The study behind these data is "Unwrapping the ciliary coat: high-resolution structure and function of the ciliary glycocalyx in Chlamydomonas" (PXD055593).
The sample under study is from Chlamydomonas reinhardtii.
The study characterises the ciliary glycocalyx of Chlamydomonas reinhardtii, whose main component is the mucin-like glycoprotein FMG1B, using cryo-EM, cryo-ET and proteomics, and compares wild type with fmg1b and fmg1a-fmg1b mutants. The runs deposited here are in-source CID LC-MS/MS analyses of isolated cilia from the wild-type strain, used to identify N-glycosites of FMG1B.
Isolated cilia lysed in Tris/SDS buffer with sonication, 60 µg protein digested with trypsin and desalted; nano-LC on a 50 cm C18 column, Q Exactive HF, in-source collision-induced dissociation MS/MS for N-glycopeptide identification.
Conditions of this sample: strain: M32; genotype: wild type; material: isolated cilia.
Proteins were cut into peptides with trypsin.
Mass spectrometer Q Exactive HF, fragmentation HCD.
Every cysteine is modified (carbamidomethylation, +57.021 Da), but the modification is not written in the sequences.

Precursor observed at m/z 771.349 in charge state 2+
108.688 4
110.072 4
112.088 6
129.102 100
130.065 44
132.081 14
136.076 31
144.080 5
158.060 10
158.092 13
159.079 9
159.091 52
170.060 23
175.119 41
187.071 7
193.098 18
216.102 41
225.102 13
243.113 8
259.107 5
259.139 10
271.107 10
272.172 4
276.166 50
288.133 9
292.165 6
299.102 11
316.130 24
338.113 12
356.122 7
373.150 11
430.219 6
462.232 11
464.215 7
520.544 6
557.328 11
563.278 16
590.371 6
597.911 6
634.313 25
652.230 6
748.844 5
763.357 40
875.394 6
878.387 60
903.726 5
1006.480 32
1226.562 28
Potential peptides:
1. WEGYKDEATGETR - confident, 99%
Calculated mass: 1540.6794 Da
Share of listed intensity explained: 55%
Source protein: Pyruvate kinase (CHLRE_05g234700v5, A0A2K3DST4)
Protein's organism: Chlamydomonas reinhardtii
Order not fixed by the main ion series: W1-E2, G10-E11
What each peak is:
112.088,imm R-NH3
136.076,imm Y
158.092,y1-NH3
159.091,imm W
175.119,y1
187.071,internal-EG
259.139,y2-NH3
276.166,y2
288.133,a2
292.165,internal-YK
316.130,b2
373.150,b3
462.232,y4
464.215,internal-GYKD
563.278,y5
634.313,y6
763.357,y7
878.387,y8
1006.480,y9
1226.562,y11